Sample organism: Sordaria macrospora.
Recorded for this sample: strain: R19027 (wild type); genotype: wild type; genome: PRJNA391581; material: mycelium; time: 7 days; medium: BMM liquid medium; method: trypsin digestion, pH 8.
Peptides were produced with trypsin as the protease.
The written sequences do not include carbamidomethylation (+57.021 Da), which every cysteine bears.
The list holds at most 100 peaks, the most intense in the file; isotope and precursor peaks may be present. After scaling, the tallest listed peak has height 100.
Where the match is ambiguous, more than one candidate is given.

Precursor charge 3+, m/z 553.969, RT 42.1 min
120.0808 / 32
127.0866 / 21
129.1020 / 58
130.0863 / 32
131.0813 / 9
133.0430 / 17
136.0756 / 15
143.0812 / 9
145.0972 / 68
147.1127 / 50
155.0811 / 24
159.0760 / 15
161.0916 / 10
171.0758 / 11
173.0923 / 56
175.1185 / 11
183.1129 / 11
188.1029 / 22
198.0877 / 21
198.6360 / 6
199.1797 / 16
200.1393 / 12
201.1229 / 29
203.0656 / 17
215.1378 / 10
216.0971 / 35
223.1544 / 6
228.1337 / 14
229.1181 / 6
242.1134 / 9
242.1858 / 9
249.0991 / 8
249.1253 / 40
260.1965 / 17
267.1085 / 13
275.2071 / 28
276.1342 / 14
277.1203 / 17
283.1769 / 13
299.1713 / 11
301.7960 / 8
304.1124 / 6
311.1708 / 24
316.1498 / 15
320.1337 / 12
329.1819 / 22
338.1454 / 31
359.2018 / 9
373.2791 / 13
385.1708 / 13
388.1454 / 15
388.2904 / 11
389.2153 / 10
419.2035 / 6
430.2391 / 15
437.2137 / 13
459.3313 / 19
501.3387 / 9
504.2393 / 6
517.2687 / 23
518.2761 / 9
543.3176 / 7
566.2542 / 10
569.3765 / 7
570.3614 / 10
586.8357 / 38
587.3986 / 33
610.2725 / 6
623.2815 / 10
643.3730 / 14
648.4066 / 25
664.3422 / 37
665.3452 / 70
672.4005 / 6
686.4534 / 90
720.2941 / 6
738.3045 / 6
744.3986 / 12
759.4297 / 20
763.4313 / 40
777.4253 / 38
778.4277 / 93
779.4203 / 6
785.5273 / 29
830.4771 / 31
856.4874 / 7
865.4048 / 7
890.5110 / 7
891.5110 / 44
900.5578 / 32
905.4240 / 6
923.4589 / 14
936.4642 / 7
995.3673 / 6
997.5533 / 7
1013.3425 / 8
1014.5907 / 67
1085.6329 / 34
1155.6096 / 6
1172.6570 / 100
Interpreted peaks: 1172.66: y11, 686.45: y6, 145.10: a2, 1014.59: y9, 129.10: y1-18, 173.09: b2, 147.11: y1, 586.84: y11^2+, 1085.63: y10, 587.40: y5, 130.09: y1-17, 900.56: y8, 785.53: y7, 275.21: y2, 155.08: b2-18, 459.33: y4, 316.15: internal SDI, 388.15: internal SAND, 643.37: y12^2+, 744.40: y14^2+, 299.17: internal VQA, 388.29: y3, 570.36: y5-17, 242.11: b3-18, 997.55: y9-17, 543.32: y10^2+, 304.11: internal TSD
Top hit: ATSDISANDVVQAIKK [firm, 99%]
Mods: none
Formula: C70H122N20O26
Calculated monoisotopic mass: 1658.8839 Da
Intensity explained: 41%
Bonds covered: 13 of 15
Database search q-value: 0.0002
Protein's organism: Sordaria macrospora
Neutral mass: 1658.885 Da
Specificity: one end was not made by the enzyme